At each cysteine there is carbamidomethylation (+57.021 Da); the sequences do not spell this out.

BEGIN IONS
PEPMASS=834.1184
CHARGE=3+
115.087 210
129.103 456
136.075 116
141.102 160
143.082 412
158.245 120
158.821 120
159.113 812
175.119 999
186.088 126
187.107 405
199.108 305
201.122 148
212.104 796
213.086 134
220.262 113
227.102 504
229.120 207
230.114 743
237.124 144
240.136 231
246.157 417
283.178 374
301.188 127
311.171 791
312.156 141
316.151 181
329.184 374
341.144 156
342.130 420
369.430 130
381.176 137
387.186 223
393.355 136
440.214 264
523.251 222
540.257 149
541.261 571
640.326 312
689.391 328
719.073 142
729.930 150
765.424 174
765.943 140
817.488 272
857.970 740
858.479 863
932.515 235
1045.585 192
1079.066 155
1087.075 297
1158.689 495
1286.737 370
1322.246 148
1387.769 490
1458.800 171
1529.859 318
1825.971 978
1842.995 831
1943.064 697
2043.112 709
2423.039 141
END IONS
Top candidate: AASVETVQGQAATGALLDKSVNTIR
Confidence: almost certain, 99%
Modifications: none
Error: +1.6 ppm
Intensity explained: 65%
Bonds covered: 16 of 24
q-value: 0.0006
Protein's organism: Brachypodium distachyon
Neutral mass: 2499.333 Da
Ion assignments:
175.119 → y1+
689.391 → y6+
817.488 → y7+
932.515 → y8+
1045.585 → y9+
1158.689 → y10+
1286.737 → y12+
1387.769 → y13+
1458.800 → y14+
729.930 → y14++
1529.859 → y15+
765.424 → y15++
857.970 → y17++
1842.995 → y18+
2043.112 → y20+
143.082 → b2+
230.114 → b3+
329.184 → b4+
1825.971 → y18-NH3+
212.104 → b3-H2O+
311.171 → b4-H2O+
440.214 → b5-H2O+
541.261 → b6-H2O+
640.326 → b7-H2O+
115.087 → a2+
301.188 → a4+
159.113 → SV-CO internal
186.088 → QG internal
187.107 → SV internal
201.122 → TV internal
316.151 → SVE internal
387.186 → ASVE internal

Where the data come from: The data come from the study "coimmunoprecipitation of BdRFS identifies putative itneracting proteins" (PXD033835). The sample was prepared from Brachypodium distachyon. Cleaved with trypsin. The spectra were recorded on Q Exactive HF. Where isotope peaks gave a fragment's charge, it was converted to its singly charged m/z.